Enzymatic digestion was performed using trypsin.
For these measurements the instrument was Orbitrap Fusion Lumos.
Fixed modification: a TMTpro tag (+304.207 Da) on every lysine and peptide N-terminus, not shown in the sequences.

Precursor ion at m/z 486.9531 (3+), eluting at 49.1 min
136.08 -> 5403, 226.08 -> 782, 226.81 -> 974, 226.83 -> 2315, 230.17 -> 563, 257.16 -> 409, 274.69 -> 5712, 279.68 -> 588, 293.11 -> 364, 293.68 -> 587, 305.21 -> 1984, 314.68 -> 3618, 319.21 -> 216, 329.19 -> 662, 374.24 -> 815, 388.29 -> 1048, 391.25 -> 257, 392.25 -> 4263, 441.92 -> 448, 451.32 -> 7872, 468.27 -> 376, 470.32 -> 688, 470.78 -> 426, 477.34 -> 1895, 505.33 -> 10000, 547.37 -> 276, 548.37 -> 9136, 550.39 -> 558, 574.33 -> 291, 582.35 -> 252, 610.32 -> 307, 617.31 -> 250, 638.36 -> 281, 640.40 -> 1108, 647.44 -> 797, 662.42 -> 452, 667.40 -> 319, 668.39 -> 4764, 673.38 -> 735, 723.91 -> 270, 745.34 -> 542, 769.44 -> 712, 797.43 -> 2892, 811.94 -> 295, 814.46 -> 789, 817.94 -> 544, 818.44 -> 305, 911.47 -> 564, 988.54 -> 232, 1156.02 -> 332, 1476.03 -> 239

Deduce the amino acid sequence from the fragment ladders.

The precursor ion at m/z 486.9531 carries charge 3+, so its neutral mass is 1457.837 Da.

y series, read from the C-terminus, starting from water plus a proton (19.018):
y1 451.32: +432.30 = K(+304.21)
y2 548.37: +97.05 = P
y3 662.42: +114.05 = N
Taking the last y ion from MH+ leaves 796.42 = a gap, left open

Stepping through the b ions from the N-terminus, beginning from a proton (1.007):
b1 392.25: +391.24 = S with the terminal +304.21
b2 505.33: +113.08 = L/I
b3 668.39: +163.06 = Y
b4 797.43: +129.04 = E
b5 911.47: +114.04 = N
The whole peptide (MH+ - H2O) lies 529.36 above the last b ion, matching a gap that could be K(+304.21) + P

Record: peptide SIYENPK, matched; mass 1457.838 Da, calculated. Telling L from I takes more than these masses.

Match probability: 0.99
Identified fragments: 136.08 imm. Y | 274.69 y_2^2 | 293.11 YE internal | 305.21 intact tag | 392.25 b_1 | 451.32 y_1 | 477.34 a_2 | 505.33 b_2 | 548.37 y_2 | 640.40 a_3 | 662.42 y_3 | 668.39 b_3 | 769.44 a_4 | 797.43 b_4 | 911.47 b_5